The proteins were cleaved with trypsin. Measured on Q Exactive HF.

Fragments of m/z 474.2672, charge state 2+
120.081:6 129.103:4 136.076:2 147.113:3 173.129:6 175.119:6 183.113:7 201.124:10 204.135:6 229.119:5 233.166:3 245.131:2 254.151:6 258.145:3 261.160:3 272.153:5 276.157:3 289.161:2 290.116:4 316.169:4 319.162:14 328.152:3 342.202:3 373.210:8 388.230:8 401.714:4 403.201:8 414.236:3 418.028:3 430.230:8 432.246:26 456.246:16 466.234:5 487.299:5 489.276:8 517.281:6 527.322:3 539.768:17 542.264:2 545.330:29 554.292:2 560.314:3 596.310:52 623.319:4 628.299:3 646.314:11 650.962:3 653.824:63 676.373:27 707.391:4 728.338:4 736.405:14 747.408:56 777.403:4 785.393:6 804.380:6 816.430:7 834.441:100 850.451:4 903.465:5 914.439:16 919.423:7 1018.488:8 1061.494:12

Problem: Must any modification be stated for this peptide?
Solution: No.

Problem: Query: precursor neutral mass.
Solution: Mass (neutral) 946.520 Da, computed as (m/z − 1.00728) × 2.

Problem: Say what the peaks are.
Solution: y1 147.113, y2 204.135, y3 319.162, y4 432.246, y5 545.330, y6 676.373, y7 747.408, y8 834.441, b2 201.124, b4 403.201, y1-H2O 129.103, y4-H2O 414.236, y5-H2O 527.322, y8-H2O 816.430, b2-H2O 183.113, b3-H2O 254.151, a2 173.129, internal-LD 229.119, internal-MI 245.131, internal-SAM 290.116, internal-AMI 316.169, internal-ILD 342.202

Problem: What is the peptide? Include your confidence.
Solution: LSAMILDGK (near certain, 99%)

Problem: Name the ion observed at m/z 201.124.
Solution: The identity of the m/z 201.124 peak is b2: the first 2 residues (LS), charge 1+.